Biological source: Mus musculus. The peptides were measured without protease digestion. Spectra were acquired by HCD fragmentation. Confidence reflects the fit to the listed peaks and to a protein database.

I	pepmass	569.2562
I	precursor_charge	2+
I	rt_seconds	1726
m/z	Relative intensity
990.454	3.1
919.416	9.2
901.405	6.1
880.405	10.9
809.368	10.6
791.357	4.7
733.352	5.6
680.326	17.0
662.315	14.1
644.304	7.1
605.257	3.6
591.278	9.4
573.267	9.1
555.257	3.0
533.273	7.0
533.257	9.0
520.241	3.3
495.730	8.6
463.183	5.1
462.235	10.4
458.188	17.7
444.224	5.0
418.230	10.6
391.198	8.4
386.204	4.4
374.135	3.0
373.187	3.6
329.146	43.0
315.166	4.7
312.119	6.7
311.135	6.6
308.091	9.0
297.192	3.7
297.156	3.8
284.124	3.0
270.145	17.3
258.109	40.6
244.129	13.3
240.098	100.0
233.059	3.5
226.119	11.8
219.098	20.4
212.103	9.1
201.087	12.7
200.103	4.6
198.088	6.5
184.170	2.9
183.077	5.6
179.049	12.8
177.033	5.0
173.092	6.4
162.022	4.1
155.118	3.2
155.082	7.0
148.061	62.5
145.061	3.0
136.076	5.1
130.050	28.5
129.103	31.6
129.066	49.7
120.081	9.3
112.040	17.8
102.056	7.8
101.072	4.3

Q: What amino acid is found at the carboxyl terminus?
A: E, glutamate.

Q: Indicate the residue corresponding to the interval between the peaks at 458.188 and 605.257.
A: With a residue mass of 147.068, phenylalanine (F) matches the gap of 147.069.

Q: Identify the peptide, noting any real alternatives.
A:
* (+42.01)-SQAEFDKAAE | confident, 99%

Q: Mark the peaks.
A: {"148.061": "y_1 +E", "219.098": "y_2 +A", "418.230": "y_4 +KA", "533.257": "y_5 +D", "680.326": "y_6 +F", "809.368": "y_7 +E", "880.405": "y_8 +A", "130.050": "b_1 +(+42.01)-S", "258.109": "b_2 +Q", "329.146": "b_3 +A", "458.188": "b_4 +E", "605.257": "b_5 +F", "919.416": "b_8 +DKA", "990.454": "b_9 +A", "495.730": "b_9++", "201.087": "y_2-H2O", "662.315": "y_6-H2O", "791.357": "y_7-H2O", "240.098": "b_2-H2O", "311.135": "b_3-H2O", "312.119": "b_3-NH3", "901.405": "b_8-H2O", "102.056": "a_1", "200.103": "internal QA", "244.129": "internal DK", "315.166": "internal DKA", "386.204": "internal DKAA", "391.198": "internal FDK", "462.235": "internal FDKA", "463.183": "internal AEFD", "520.241": "internal EFDK", "101.072": "imm(Q)", "120.081": "imm(F)"}

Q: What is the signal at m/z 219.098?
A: Assignment for m/z 219.098: y_2, i.e. the last 2 residues (AE), charge 1+.

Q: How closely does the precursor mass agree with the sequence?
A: Calculated m/z 569.2566 implies an error of -0.6 ppm.

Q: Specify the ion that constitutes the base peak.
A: m/z 240.098 is due to b_2-H2O, that is, the first 2 residues (SQ), charge 1+ after loss of water.

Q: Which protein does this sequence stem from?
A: Acyl-CoA-binding protein (Dbi, P31786), residues 2 to 11.